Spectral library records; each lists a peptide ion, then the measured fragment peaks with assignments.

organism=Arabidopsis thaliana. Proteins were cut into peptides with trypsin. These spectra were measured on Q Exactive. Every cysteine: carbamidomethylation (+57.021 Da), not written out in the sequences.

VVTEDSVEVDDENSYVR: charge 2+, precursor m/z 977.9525
[346.138] 7.2
[415.147] 4.6
[484.233] 3.3
[514.214] 5.3
[544.267] 3.2 b_5
[631.297] 4.8 b_6
[638.333] 5.0 y_5
[753.877] 4.4
[767.371] 8.3 y_6
[861.414] 4.3
[882.392] 15.8 y_7
[971.958] 6.2
[997.422] 41.4 y_8
[1059.801] 4.9
[1096.497] 39.9 y_9
[1225.539] 100.0 y_10
[1324.610] 35.4 y_11
[1411.652] 50.6 y_12
[1526.658] 37.2 y_13
[1585.589] 9.7
[1655.713] 15.3 y_14
[1756.749] 54.6 y_15
Certainty: 99%

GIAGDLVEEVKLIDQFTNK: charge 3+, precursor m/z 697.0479
[329.172] 7.4
[362.207] 10.3 y_3
[428.254] 4.6
[456.249] 6.4
[498.344] 3.9
[509.274] 2.9 y_4
[569.383] 2.9
[585.286] 2.8
[599.334] 1.9
[619.315] 5.7
[637.334] 14.9 y_5
[643.299] 3.2
[659.378] 2.1
[714.338] 4.3
[723.393] 3.1 y_12-H2O 2+
[732.393] 20.8 y_12 2+
[752.362] 17.6 y_6
[781.928] 16.2 y_13 2+
[813.401] 3.2
[838.471] 12.0 y_14 2+
[865.444] 19.0 y_7
[888.421] 6.3
[895.984] 13.5 y_15 2+
[924.494] 42.6 y_16 2+
[951.505] 3.7 y_17-NH3 2+
[960.012] 100.0 y_17 2+
[965.544] 7.5
[978.531] 23.6 y_8
[1054.583] 7.2
[1106.625] 31.3 y_9
[1205.692] 20.6 y_10
[1282.694] 16.5
[1334.726] 17.6 y_11
[1445.763] 13.0 y_12-H2O
[1463.790] 50.0 y_12
Certainty: 99%